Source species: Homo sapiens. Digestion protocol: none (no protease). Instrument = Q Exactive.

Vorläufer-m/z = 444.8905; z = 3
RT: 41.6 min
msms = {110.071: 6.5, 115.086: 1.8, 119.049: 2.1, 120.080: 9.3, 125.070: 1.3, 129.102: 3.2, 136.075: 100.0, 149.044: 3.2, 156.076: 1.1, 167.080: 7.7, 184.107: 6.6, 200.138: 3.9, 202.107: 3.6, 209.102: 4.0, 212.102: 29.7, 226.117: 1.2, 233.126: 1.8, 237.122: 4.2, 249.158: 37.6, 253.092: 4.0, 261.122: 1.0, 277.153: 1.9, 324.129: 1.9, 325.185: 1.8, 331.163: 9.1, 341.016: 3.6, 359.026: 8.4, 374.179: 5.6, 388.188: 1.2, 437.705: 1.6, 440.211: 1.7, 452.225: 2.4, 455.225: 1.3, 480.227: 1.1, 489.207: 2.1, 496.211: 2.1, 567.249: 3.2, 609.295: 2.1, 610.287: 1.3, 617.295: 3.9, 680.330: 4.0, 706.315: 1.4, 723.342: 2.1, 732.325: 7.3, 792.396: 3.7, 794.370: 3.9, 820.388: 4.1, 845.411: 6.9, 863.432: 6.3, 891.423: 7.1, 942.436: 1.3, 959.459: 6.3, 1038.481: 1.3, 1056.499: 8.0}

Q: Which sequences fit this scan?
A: LYPNIDKDHAF
Assignment confidence: 0.99

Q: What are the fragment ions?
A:
110.071,imm. H
120.080,imm. F
136.075,imm. Y
184.107,int(PN-CO)
209.102,int(HA)
212.102,int(PN)
233.126,int(YP-CO)
237.122,y2
249.158,a2
253.092,int(DH)
261.122,int(YP)
277.153,b2
324.129,int(DHA)
325.185,int(PNI)
374.179,y3
440.211,int(PNID)
452.225,int(KDHA)
480.227,y8²⁺
489.207,y4
496.211,int(DKDH)
610.287,y10²⁺
617.295,y5
732.325,y6
845.411,y7
942.436,y8-NH3
959.459,y8
1038.481,y9-H2O
1056.499,y9

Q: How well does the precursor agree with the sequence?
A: Taking 444.8909 as the calculated m/z, the error equals -1.0 ppm.